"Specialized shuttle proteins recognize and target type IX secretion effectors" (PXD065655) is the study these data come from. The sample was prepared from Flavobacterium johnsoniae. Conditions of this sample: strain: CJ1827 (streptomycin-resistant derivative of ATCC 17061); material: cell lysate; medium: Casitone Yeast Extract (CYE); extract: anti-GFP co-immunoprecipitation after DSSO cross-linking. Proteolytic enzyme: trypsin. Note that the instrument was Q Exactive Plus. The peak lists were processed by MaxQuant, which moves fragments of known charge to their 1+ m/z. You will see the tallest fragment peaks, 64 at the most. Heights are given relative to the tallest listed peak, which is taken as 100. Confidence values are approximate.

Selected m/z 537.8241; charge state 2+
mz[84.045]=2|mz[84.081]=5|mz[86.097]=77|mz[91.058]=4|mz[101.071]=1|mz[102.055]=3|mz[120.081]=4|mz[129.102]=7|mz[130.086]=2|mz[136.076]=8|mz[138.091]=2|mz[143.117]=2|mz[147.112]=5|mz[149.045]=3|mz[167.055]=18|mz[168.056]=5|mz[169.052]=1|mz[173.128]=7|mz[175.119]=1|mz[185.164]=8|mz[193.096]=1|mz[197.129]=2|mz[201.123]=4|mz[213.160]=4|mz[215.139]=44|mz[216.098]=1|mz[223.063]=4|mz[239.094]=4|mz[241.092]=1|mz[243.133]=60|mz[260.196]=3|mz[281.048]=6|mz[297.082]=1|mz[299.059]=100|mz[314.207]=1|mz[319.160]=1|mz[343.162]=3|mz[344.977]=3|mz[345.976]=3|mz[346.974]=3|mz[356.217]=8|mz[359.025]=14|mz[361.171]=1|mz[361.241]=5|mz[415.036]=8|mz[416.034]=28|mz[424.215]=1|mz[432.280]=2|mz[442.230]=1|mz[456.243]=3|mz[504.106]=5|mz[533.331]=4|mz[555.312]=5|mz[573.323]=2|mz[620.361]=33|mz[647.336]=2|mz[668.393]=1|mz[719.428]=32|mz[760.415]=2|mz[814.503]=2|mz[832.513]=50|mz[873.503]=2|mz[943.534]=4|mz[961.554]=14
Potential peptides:
- IEIVSTATIK, probability 99%
Calculated monoisotopic mass: 1073.6332 Da; Error: +0.4 ppm; Share of listed intensity explained: 58%; Cleavages seen: 9 of 9; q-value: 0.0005; Protein's organism: Flavobacterium johnsoniae
Peak assignments:
imm. E-H2O: 84.045
imm. K-NH3: 84.081
imm. L/I: 86.097
imm. E: 102.055
y1-H2O: 129.102
y1-NH3: 130.086
y1: 147.112
internal IV-CO: 185.164
internal IV: 213.160
a2: 215.139
b2: 243.133
y2: 260.196
b3: 356.217
internal STAT: 361.171
y3: 361.241
y4: 432.280
y5: 533.331
y6: 620.361
y7: 719.428
y8-H2O: 814.503
y8: 832.513
y9: 961.554